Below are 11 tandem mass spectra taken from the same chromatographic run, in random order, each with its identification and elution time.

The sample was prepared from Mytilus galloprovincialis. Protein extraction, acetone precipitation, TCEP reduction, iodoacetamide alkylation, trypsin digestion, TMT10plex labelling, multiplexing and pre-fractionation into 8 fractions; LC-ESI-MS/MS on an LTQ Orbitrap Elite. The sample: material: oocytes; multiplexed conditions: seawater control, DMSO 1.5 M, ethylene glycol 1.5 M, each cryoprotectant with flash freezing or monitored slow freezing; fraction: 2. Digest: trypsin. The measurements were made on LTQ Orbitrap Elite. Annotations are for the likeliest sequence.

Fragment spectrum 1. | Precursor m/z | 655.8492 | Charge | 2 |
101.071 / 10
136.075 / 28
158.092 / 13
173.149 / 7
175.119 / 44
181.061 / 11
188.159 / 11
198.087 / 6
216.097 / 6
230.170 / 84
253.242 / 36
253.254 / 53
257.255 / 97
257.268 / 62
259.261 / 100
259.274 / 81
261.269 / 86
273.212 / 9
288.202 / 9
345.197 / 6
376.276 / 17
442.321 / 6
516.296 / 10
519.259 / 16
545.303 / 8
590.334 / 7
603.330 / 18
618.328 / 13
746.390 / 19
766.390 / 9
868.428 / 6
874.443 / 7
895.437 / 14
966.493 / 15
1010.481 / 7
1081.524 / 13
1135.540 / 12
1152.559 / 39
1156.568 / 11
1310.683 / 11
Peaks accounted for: y1 +R 175.12, y2 +L 288.20, y4 +EQ 545.30, y8 1010.48, b3 +(+229.16)-ASQ 516.30, b4 +S 603.33, b5 +Y 766.39, b6 +E 895.44, y1-NH3 158.09, a1 273.21, precursor 1310.68, Imm-Q 101.07, Imm-Y 136.08, cleaved tag 230.17
Call: (+229.16)-ASQSYEQLR, 0.99
RT (min): 67.3

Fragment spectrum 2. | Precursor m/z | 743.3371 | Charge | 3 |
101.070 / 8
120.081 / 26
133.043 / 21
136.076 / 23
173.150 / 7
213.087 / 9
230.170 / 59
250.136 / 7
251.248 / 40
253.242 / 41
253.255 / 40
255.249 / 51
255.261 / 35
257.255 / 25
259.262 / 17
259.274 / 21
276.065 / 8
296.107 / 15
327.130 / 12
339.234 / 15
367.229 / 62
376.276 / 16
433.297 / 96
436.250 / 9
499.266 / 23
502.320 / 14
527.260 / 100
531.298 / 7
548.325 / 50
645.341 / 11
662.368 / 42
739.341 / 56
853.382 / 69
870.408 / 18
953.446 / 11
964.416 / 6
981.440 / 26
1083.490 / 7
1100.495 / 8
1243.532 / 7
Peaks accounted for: y1 +K(+229.16) 376.28, y2 +G 433.30, y3 +N(+0.98) 548.33, y4 +N 662.37, y7 +DC(+57.02)Y 1100.50, b1 +(+229.16)-H 367.23, b2 +C(+57.02) 527.26, b4 +PD 739.34, b5 +N 853.38, b6 +Q 981.44, b8 +FD 1243.53, y3-NH3 531.30, y4-NH3 645.34, b6-NH3 964.42, a1 339.23, a2 499.27, a6 953.45, int(PD) 213.09, int(DC(+57.02)) 276.07, int(PDN) 327.13, Imm-Q 101.07, Imm-F 120.08, Imm-C(cam) 133.04, Imm-Y 136.08, cleaved tag 230.17
Call: (+229.16)-HC(+57.02)PDNQFDC(+57.02)YNN(+0.98)GK(+229.16), 0.99
RT (min): 77.0

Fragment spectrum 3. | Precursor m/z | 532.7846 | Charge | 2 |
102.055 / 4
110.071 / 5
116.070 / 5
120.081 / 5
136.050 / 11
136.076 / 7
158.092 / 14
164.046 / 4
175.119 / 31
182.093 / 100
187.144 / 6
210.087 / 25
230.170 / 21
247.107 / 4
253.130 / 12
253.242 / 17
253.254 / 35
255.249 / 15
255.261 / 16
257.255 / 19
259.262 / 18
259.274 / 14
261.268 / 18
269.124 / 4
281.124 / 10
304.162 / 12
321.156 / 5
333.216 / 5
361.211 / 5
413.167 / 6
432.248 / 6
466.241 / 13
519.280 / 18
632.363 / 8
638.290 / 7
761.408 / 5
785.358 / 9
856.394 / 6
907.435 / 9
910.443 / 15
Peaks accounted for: y1 +R 175.12, y2 +E 304.16, b1 +(+229.16)-M 361.21, b2 +A 432.25, b3 +S 519.28, b4 +L 632.36, b5 +E 761.41, y1-NH3 158.09, a1 333.22, Imm-E 102.06, cleaved tag 230.17
Call: (+229.16)-MASLEER, 0.95
RT (min): 75.8

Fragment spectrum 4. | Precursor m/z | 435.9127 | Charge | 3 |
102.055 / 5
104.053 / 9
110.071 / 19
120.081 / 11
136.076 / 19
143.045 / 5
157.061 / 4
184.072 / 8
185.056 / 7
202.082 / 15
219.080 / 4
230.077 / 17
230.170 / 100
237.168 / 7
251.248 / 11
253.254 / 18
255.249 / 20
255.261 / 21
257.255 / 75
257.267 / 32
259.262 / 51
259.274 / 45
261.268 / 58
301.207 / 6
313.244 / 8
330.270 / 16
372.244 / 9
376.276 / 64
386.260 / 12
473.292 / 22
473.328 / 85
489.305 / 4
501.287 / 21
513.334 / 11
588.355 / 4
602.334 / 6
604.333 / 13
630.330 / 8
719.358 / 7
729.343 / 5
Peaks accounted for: y1 +K(+229.16) 376.28, y2 +P 473.33, y2^2+ 237.17, y3 +D 588.36, b2 +ND 230.08, a2 202.08, int(DMK(+229.16)) 604.33, int(DMK(+229.16)D) 719.36, Imm-M 104.05, cleaved tag 230.17
Call: NDMK(+229.16)DPK(+229.16), 0.95
RT (min): 53.2

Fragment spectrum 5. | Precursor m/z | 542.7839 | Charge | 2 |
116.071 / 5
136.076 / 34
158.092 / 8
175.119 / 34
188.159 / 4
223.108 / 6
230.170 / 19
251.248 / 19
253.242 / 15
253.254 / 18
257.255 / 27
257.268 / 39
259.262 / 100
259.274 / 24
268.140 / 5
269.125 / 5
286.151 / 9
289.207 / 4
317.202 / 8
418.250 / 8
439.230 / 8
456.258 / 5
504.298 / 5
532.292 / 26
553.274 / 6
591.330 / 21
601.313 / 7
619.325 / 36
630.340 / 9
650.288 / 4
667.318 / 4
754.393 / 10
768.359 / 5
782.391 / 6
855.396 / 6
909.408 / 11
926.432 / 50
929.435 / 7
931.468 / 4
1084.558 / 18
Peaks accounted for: y1 +R 175.12, y4 +SYQ 553.27, y5 +N 667.32, y6 +T 768.36, b1 +(+229.16)-S 317.20, b2 +T 418.25, b3 +N 532.29, b4 +S 619.33, b5 +Y 782.39, y1-NH3 158.09, y2-NH3 286.15, y5-NH3 650.29, b4-H2O 601.31, a1 289.21, a3 504.30, a4 591.33, a5 754.39, precursor 1084.56, Imm-Y 136.08, cleaved tag 230.17
Call: (+229.16)-STNSYQR, 0.99
RT (min): 36.6

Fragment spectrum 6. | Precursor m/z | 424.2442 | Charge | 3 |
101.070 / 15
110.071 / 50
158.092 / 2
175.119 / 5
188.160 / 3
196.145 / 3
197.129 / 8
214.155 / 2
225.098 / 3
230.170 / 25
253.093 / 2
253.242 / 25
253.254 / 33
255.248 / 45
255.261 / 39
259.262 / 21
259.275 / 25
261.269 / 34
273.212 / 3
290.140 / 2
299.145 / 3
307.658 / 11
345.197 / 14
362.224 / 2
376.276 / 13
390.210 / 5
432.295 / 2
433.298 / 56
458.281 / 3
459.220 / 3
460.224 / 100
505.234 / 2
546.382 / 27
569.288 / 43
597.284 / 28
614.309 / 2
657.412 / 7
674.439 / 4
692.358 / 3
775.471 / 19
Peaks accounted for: y1 +K(+229.16) 376.28, y2 +G 433.30, y3 +L 546.38, y4 +Q 674.44, b1 +(+229.16)-D 345.20, b2 +N(+0.98) 460.22, b3 +H 597.28, b3^2+ 299.15, y4-NH3 657.41, b3-H2O^2+ 290.14, a3 569.29, int(N(+0.98)H-CO) 225.10, int(N(+0.98)H) 253.09, Imm-Q 101.07, Imm-H 110.07, cleaved tag 230.17
Call: (+229.16)-DN(+0.98)HQLGK(+229.16), 0.99
RT (min): 55.0

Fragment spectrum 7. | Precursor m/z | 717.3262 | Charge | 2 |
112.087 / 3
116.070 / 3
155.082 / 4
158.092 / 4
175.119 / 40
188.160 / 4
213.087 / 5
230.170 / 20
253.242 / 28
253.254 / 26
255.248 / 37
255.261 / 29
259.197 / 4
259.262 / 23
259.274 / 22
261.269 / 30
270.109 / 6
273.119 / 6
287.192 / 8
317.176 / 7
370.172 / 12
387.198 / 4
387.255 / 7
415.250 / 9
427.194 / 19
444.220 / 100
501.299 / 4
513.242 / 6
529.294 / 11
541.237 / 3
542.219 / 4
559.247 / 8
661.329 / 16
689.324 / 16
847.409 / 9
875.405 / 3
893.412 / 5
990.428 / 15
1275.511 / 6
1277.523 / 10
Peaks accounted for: y1 +R 175.12, y3 +PD 387.20, y4 +G 444.22, y5 +N(+0.98) 559.25, b1 +(+229.16)-G 287.19, b2 +Q 415.25, b3 +N 529.29, b4 +C(+57.02) 689.32, b5 +W 875.41, b6 +N(+0.98) 990.43, y1-NH3 158.09, y2-NH3 273.12, y3-NH3 370.17, y4-NH3 427.19, y5-H2O 541.24, y5-NH3 542.22, a1 259.20, a2 387.26, a3 501.30, a4 661.33, a5 847.41, int(GP) 155.08, int(PD) 213.09, int(N(+0.98)GP) 270.11, Imm-R-NH3 112.09, cleaved tag 230.17
Call: (+229.16)-GQNC(+57.02)WN(+0.98)GPDR, 0.99
RT (min): 66.9

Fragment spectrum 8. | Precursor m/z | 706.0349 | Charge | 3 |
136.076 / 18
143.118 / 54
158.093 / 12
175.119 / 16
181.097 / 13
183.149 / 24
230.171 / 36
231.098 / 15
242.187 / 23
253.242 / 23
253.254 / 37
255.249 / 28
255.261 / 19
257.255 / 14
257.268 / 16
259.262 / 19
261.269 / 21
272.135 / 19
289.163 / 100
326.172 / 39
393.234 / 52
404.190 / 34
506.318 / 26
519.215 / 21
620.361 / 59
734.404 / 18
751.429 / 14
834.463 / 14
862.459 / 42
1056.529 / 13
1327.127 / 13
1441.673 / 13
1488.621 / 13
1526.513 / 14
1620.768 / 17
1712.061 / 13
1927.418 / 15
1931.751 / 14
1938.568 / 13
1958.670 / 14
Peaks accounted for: y1 +R 175.12, y2 +N 289.16, y3 +N(+0.98) 404.19, y4 +N(+0.98) 519.22, y9 1056.53, b1 +(+229.16)-Y 393.23, b2 +I 506.32, b3 +N 620.36, b4 +N 734.40, b5 +Q 862.46, y1-NH3 158.09, y2-NH3 272.14, a5 834.46, int(PID) 326.17, Imm-Y 136.08, cleaved tag 230.17
Call: (+229.16)-YINNQPTPIDIVN(+0.98)N(+0.98)NR, 0.99
RT (min): 125.7

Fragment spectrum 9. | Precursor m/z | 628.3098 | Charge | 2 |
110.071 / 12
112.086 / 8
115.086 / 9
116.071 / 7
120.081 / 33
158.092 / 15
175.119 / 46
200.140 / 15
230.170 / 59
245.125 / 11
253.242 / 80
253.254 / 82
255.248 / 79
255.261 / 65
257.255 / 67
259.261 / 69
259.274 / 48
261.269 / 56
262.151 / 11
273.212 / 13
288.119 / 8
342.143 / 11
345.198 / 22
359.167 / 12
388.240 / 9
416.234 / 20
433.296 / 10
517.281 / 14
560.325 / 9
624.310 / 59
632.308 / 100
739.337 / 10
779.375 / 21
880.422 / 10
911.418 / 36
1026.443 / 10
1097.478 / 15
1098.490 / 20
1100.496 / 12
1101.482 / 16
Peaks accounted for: y1 +R 175.12, y2 +S 262.15, y5 +FTN 624.31, y6 +N(+0.98) 739.34, y8 +AT 911.42, b1 +(+229.16)-D 345.20, b2 +A 416.23, b3 +T 517.28, b4 +N(+0.98) 632.31, b5 +F 779.38, b6 +T 880.42, y1-NH3 158.09, y2-NH3 245.13, y3-NH3 359.17, a2 388.24, int(ATN(+0.98)) 288.12, Imm-R-NH3 112.09, Imm-F 120.08, cleaved tag 230.17
Call: (+229.16)-DATN(+0.98)FTNSR, 0.99
RT (min): 69.6

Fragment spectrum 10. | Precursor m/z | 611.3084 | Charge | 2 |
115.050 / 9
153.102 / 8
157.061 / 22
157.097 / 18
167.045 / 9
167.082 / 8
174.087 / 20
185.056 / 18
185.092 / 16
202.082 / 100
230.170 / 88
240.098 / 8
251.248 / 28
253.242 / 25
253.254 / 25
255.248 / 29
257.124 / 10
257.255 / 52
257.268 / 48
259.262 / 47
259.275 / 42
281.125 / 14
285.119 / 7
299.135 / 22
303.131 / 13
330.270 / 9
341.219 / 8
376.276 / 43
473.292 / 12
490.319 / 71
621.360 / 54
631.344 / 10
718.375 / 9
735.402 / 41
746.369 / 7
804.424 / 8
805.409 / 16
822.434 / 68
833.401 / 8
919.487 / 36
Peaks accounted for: y1 +K(+229.16) 376.28, y2 +N 490.32, y3 +M 621.36, y4 +N 735.40, y5 +S 822.43, y6 +P 919.49, b2 +SN 202.08, b3 +T 303.13, y2-NH3 473.29, y4-NH3 718.38, y5-H2O 804.42, y5-NH3 805.41, b2-NH3 185.06, b3-H2O 285.12, a2 174.09, int(PS-CO) 157.10, int(PS-H2O) 167.08, int(PS) 185.09, int(PSN-H2O) 281.13, int(PSN) 299.14, cleaved tag 230.17
Call: SNTPSNMNK(+229.16), 0.99
RT (min): 44.1

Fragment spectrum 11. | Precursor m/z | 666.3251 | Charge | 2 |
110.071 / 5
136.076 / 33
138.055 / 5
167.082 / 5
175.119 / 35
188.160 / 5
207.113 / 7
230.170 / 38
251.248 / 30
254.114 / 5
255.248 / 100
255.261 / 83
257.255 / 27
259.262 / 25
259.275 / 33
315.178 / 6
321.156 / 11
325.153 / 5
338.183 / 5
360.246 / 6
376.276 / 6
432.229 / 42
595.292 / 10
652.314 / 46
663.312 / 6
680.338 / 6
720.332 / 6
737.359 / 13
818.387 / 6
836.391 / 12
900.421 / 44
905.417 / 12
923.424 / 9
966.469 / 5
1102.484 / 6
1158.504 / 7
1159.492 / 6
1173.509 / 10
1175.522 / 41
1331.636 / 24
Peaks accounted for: y1 +R 175.12, y2 +Y 338.18, y6 680.34, y7 +G 737.36, y8 +Y 900.42, b2 +(+229.16)-SD 432.23, b3 +Y 595.29, b4 +G 652.31, b6 +PS 836.39, b7 +S 923.42, y2-NH3 321.16, y6-NH3 663.31, y7-NH3 720.33, b6-H2O 818.39, b7-H2O 905.42, precursor 1331.64, Imm-Y 136.08, cleaved tag 230.17
Call: (+229.16)-SDYGPSSAYR, 0.99
RT (min): 68.2